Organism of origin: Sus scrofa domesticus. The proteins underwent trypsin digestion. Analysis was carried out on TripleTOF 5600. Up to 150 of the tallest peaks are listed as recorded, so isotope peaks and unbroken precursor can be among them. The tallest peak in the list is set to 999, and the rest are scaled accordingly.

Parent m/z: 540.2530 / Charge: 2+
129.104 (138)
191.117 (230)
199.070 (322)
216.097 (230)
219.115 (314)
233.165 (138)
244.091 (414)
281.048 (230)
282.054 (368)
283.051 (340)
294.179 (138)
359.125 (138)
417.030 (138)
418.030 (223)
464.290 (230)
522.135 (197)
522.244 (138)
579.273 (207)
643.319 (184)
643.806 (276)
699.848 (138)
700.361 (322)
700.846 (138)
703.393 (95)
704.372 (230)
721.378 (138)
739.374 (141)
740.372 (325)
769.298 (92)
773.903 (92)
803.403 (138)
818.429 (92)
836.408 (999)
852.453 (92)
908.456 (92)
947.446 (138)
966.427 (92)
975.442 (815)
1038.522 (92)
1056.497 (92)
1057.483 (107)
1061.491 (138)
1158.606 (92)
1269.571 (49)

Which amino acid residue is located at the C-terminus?
K (lysine).

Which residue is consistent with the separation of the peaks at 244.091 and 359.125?
The spacing of 115.034 matches aspartate (D), whose residue mass is 115.027.

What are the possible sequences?
NEDQEGLFK (probable)

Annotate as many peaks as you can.
216.097	a2
244.091	b2
294.179	y2
359.125	b3
464.290	y4
704.372	y6-NH3
721.378	y6
769.298	b7-NH3
836.408	y7
947.446	y8-H2O